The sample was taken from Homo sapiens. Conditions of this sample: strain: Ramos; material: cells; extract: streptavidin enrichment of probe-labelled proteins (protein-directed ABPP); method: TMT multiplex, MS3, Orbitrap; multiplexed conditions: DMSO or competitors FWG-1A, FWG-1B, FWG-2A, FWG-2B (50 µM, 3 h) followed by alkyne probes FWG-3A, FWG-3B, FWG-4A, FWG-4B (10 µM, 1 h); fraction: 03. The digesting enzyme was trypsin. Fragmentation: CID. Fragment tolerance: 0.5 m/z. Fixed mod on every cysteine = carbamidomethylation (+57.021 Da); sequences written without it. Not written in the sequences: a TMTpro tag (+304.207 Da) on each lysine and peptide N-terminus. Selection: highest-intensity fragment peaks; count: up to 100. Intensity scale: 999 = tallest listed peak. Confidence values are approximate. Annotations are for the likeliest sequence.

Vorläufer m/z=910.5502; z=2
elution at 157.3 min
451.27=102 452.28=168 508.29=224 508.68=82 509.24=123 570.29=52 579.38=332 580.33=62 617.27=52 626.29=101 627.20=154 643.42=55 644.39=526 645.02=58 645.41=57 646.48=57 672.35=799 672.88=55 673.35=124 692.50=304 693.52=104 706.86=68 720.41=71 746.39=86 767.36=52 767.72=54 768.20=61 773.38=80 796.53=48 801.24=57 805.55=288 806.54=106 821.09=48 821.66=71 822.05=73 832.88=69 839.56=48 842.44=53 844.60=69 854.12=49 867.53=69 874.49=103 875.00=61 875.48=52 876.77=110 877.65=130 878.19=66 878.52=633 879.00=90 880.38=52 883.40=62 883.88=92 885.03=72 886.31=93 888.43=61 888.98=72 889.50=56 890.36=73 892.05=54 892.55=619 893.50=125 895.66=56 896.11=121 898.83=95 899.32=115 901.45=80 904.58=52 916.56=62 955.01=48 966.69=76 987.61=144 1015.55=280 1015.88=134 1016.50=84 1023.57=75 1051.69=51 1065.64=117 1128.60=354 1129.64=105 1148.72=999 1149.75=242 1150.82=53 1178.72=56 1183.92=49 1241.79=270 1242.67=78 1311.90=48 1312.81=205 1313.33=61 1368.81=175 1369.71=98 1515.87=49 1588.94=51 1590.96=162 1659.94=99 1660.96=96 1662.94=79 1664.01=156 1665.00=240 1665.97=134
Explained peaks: 451.27 = y1 +K, 508.29 = y2 +G, 579.38 = y3 +A, 692.50 = y4 +I, 805.55 = y5 +I, 904.58 = y6 +V, 1051.69 = y7 +F, 1148.72 = y8 +P, 1311.90 = y9 +Y, 1368.81 = y10 +G, 452.28 = b1 +F, 672.35 = b3 +GY, 916.56 = b5 +PF, 1015.55 = b6 +V, 1128.60 = b7 +I, 1241.79 = b8 +I, 1312.81 = b9 +A, 644.39 = a3, 580.33 = y3+i, 693.52 = y4+i, 806.54 = y5+i, 1129.64 = b7+i, 1149.75 = y8+i, 1242.67 = b8+i
Interpretation: FGYPFVIIAGK (0.99)
Chemical formula: C78[13C]14H140N14[15N]4O19
Calculated mass: 1819.0893 Da
Mass error: -1.9 ppm
Backbone bonds with an ion: 10 of 10
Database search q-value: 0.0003
Organism: Homo sapiens
Measured neutral mass: 1819.086 Da